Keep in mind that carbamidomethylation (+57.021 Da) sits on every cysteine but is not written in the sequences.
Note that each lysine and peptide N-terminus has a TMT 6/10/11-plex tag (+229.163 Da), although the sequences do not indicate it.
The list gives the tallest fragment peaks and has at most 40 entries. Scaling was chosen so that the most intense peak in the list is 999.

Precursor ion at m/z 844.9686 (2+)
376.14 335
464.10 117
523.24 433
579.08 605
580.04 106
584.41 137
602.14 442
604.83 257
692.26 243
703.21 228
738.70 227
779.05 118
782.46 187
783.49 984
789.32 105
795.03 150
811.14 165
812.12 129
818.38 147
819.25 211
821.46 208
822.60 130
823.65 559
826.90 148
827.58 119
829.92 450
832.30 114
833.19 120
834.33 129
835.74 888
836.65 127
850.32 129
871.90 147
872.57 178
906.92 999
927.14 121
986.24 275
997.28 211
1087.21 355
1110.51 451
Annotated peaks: {"376.14": "y1 +K", "602.14": "y3 +PE", "703.21": "y4 +T", "850.32": "y5 +F", "997.28": "y6 +F", "1110.51": "y7 +L", "464.10": "b2 +SF", "579.08": "b3 +D", "692.26": "b4 +L", "986.24": "b6 +FF", "1087.21": "b7 +T", "832.30": "y5-H2O", "833.19": "y5-NH3", "835.74": "precursor-H2O++", "580.04": "b3 13C"}
First choice: SFDLFFTPEK
Probability correct: 99%
PTMs: only the fixed ones | Calculated mass: 1687.9227 Da | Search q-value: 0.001 | Species: Mus musculus | Measured neutral mass: 1687.923 Da

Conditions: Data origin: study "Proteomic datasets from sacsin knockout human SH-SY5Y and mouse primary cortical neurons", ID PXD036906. The sample is from Mus musculus. Lysates acetone precipitated, reduced, alkylated, trypsin digested, TMT labelled and mixed, high pH reversed-phase fractionated into 24 concatenated fractions; nanoLC C18 on Orbitrap Fusion Lumos in SPS-MS3 mode. Digestion was done with trypsin. Fragmentation mode: CID. Fragment tolerance: 0.5 m/z.